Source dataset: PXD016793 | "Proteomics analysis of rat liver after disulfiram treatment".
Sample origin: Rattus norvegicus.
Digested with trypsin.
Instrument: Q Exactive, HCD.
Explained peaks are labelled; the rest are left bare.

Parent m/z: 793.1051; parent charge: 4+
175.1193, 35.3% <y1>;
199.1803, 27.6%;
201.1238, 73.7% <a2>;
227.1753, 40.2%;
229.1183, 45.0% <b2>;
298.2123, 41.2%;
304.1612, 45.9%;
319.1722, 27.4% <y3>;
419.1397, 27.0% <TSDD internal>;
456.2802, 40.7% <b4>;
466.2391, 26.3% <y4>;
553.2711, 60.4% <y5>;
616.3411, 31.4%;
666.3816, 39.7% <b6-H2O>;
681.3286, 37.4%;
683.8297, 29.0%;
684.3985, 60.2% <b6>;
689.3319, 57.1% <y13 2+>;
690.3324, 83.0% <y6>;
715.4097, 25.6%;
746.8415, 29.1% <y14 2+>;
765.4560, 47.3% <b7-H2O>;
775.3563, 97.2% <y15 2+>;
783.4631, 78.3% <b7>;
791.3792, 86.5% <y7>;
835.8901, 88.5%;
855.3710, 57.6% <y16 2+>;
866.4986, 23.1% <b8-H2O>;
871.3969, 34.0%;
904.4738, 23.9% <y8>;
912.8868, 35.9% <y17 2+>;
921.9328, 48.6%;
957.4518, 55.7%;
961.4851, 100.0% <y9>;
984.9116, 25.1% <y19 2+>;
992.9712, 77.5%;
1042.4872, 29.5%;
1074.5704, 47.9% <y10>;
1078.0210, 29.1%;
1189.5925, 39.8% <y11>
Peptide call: EVVKEVVTSDDGSDC(+57.02)GDGMDLGLTHSFSGR (almost certain)
Modifications: carbamidomethylation on C15; Calculated mass: 3168.3976 Da; Mass error: -2.0 ppm; Bond coverage: 20 of 29; Order not shown by the fragments: E1-V2, V3-K4, E5-V6, T8-D11, G12-S13, G18-M19, S28-G29